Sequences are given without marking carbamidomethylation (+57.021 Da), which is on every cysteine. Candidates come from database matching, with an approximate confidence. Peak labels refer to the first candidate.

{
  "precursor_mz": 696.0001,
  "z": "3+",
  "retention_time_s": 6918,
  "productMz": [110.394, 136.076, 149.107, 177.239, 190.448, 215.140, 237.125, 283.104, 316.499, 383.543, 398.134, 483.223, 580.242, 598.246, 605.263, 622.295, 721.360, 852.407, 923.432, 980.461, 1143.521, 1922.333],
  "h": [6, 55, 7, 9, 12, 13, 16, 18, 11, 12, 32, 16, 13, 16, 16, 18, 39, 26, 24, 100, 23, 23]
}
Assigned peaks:
622.295,y5
721.360,y6 +V
852.407,y7 +M
923.432,y8 +A
980.461,y9 +G
1143.521,y10 +Y
605.263,y5-17
283.104,b3-18
398.134,b4-18
598.246,b6-18
215.140,int. IT
136.076,Y immonium
Ranking:
* EGNDISIITYGAMVQESMK (confidence 90%)
PTMs: none
Elemental formula: C88H144N22O32S2
Matched intensity: 75%
Precursor neutral mass: 2084.978 Da

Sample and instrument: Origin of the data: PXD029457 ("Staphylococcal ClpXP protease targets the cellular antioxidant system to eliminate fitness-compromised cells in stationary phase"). The analysed material came from Staphylococcus aureus. The proteins underwent trypsin digestion. What were the spectra measured on? Orbitrap Fusion Lumos.